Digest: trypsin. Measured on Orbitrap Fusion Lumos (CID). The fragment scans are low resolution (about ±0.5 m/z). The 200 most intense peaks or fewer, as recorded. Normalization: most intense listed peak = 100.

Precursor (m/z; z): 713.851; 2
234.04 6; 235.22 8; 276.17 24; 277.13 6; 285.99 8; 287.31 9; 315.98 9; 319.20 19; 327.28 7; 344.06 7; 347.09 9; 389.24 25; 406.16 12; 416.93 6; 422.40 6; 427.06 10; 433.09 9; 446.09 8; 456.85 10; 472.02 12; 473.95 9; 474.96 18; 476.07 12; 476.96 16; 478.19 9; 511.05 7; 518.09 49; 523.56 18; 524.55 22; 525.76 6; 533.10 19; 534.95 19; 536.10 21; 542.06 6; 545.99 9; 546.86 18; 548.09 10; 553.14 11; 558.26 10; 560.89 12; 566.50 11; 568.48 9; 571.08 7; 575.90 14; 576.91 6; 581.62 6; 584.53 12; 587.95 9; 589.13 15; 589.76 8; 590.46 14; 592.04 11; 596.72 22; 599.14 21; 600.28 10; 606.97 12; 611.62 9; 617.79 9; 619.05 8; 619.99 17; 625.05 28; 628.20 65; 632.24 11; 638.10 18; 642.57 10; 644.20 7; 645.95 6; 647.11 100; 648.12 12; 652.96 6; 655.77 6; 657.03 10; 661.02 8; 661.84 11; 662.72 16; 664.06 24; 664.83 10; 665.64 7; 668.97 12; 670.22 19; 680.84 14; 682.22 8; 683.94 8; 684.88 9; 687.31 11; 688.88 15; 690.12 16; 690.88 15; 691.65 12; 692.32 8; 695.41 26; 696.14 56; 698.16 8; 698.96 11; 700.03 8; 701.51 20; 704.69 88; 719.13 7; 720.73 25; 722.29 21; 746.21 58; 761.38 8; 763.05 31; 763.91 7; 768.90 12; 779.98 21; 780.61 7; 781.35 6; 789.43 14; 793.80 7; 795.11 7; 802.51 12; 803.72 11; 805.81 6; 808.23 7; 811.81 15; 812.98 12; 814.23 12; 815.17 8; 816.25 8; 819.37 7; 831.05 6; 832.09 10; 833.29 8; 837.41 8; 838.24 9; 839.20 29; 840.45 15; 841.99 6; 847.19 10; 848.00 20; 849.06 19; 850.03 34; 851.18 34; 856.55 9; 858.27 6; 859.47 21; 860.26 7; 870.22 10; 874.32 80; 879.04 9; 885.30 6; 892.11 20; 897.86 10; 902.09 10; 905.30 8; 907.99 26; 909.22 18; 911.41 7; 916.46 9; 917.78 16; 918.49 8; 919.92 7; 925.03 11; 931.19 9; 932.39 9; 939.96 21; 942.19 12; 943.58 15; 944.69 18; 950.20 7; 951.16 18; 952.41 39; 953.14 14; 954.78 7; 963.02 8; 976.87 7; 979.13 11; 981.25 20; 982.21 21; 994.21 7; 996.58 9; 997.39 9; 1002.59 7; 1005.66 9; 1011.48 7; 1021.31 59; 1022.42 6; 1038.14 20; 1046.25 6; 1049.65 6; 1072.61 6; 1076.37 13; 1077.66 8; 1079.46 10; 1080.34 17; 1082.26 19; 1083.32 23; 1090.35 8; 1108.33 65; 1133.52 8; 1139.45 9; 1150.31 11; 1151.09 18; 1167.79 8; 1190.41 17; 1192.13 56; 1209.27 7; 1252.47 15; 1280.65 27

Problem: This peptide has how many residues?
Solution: The peptide has 12 residues.

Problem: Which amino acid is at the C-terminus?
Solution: Arginine (R).

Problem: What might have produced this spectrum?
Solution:
- GNFSFQVEEITR, probability 0.99

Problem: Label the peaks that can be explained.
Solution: {"511.05": "y8++", "518.09": "y4", "536.10": "b5-NH3", "553.14": "b5", "628.20": "y10++", "647.11": "y5", "648.12": "y5 isotope", "664.06": "b6-NH3", "704.69": "prec-H2O++", "746.21": "y6", "874.32": "y7", "1021.31": "y8", "1022.42": "y8 isotope", "1108.33": "y9", "1252.47": "b11"}

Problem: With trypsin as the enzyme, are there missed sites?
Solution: The peptide contains none.

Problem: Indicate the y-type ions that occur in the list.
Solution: y4, y5, y6, y7, y8, y9 and y10.

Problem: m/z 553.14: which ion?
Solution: The peak at m/z 553.14 is the ion b5, which here means the first 5 residues (GNFSF), charge 1+.